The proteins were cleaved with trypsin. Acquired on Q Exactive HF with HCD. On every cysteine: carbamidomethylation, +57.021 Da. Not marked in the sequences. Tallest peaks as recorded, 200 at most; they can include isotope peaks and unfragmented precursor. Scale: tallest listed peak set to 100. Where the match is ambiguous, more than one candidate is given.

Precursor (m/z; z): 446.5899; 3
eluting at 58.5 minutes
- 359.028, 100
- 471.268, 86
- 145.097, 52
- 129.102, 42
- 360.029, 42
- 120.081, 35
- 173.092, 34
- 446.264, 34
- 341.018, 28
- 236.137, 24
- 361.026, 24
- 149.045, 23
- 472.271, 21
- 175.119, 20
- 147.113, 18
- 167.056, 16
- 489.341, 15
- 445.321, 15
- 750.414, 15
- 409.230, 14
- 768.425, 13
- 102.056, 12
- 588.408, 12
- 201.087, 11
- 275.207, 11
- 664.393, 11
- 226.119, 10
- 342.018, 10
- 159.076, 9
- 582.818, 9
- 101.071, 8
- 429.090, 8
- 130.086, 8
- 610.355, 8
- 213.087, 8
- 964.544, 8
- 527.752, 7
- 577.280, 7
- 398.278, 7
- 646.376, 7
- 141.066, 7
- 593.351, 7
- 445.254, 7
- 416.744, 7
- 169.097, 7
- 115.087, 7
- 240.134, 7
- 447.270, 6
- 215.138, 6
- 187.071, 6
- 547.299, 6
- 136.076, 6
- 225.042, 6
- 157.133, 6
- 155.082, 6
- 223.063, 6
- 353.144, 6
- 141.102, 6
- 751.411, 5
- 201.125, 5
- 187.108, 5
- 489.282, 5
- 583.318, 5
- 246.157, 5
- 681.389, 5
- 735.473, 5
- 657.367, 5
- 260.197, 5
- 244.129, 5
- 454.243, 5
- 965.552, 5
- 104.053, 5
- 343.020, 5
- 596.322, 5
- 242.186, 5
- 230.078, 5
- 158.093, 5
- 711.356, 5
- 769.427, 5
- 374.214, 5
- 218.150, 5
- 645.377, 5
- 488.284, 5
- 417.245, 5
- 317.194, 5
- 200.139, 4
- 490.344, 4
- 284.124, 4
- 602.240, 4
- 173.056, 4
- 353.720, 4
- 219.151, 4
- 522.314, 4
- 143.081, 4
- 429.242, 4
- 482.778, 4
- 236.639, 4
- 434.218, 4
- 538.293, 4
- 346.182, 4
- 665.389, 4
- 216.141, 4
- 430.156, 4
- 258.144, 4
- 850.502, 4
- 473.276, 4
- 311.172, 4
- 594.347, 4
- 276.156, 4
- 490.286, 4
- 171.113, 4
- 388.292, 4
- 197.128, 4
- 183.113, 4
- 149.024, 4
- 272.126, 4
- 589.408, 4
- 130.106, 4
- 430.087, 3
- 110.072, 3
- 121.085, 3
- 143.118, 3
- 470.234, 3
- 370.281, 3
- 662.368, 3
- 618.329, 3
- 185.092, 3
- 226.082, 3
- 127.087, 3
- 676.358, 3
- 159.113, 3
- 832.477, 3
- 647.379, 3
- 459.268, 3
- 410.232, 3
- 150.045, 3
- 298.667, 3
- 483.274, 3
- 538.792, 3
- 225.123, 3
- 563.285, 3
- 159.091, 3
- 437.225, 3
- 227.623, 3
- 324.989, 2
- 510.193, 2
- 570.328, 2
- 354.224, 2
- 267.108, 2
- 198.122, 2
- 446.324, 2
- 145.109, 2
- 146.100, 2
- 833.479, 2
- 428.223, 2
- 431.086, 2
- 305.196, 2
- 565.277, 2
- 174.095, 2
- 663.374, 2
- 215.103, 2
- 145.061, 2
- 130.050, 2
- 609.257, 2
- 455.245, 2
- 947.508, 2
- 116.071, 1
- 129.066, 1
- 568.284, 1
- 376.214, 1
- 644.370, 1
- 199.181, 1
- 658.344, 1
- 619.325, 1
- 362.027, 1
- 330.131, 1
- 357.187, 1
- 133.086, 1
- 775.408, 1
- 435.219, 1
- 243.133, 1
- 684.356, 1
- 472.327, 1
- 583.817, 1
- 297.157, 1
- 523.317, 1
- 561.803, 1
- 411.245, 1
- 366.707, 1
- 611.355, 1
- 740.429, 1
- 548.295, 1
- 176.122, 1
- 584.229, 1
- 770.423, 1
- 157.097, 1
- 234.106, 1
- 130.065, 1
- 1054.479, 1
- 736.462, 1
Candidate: KIGVPDASVPQAR
Confidence: high
PTMs: none; Molecular formula: C58H100N18O18; Calculated mass: 1336.7463 Da; Precursor mass error: +1.2 ppm; Matched intensity: 23%; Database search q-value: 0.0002; Neutral mass: 1336.748 Da
Fragment ions: 101.071 is Imm-Q, 141.102 is b(3)-18^2+, 158.093 is y(1)-17, 175.119 is y(1), 176.122 is y(1) M+1, 227.623 is y(4)-17^2+, 236.137 is y(4)^2+, 236.639 is y(4)^2+ M+1, 240.134 is int ASV-18, 242.186 is b(2), 246.157 is y(2), 258.144 is int ASV, 284.124 is int PDA, 297.157 is int PQA, 357.187 is y(3)-17, 370.281 is a(4), 374.214 is y(3), 398.278 is b(4), 454.243 is y(4)-17, 455.245 is y(4)-17 M+1, 471.268 is y(4), 472.271 is y(4) M+1, 473.276 is y(4) M+2, 482.778 is b(10)^2+, 538.293 is b(11)-17^2+, 538.792 is b(11)-17^2+ M+1, 596.322 is y(12)-18^2+, 610.355 is b(6), 611.355 is b(6) M+1, 657.367 is y(6), 681.389 is b(7), 740.429 is a(8), 750.414 is b(8)-18, 751.411 is b(8)-18 M+1, 768.425 is b(8), 769.427 is b(8) M+1, 964.544 is b(10), 965.552 is b(10) M+1
Probable second peptide in the scan: TAAENDFVTLKK/3 at m/z 446.24, with 147.113 is y(1), 173.092 is b(2), 244.129 is b(3), 275.207 is y(2), 388.292 is y(3), 489.341 is y(4), 588.408 is y(5), 602.240 is b(6), 735.473 is y(6), 850.502 is y(7)